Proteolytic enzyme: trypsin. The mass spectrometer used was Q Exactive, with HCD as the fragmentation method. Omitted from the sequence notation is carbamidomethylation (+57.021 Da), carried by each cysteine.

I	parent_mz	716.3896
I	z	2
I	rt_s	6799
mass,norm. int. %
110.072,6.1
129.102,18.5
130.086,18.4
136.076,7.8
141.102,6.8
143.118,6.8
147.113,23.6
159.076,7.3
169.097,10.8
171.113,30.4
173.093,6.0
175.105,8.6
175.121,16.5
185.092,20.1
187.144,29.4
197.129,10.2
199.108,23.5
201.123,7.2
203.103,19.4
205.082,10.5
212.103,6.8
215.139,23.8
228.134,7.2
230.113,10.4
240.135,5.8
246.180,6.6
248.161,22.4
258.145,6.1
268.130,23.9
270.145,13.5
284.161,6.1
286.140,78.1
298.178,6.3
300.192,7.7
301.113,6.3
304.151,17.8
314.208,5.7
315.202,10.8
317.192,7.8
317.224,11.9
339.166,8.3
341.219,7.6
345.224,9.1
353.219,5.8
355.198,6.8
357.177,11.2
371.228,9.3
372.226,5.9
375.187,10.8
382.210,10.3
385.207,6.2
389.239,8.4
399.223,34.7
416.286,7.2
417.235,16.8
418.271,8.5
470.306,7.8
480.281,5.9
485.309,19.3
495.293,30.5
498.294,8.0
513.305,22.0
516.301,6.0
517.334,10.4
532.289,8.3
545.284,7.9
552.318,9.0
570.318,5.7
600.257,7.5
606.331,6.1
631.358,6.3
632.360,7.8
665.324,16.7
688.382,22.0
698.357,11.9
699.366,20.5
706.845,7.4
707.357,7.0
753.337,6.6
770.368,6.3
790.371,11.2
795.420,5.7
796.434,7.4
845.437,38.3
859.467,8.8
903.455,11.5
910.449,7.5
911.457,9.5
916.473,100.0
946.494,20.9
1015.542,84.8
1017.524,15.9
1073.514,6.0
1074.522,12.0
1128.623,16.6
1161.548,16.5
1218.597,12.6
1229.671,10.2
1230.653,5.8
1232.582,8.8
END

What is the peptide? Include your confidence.
1. TTTIVAEGNEVAVK [99%]

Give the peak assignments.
{"y1": 147.113, "y2": 246.180, "y4": 416.286, "y8": 845.437, "y9": 916.473, "y10": 1015.542, "y11": 1128.623, "y12": 1229.671, "b2": 203.103, "b3": 304.151, "b4": 417.235, "b5": 516.301, "y1-H2O": 129.102, "y1-NH3": 130.086, "y3-NH3": 300.192, "y7-NH3": 699.366, "y12-H2O²⁺": 606.331, "b2-H2O": 185.092, "b3-H2O": 286.140, "b4-H2O": 399.223, "b5-H2O": 498.294, "a2": 175.105, "a4": 389.239, "int(EGN)": 301.113, "int(TIV)": 314.208, "int(VAEG)": 357.177}

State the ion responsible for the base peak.
Ion y9 is the peak at m/z 916.473: the last 9 residues (AEGNEVAVK), charge 1+.

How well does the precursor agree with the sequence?
Calculated m/z 716.3881 implies an error of +2.1 ppm.

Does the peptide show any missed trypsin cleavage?
Zero missed sites.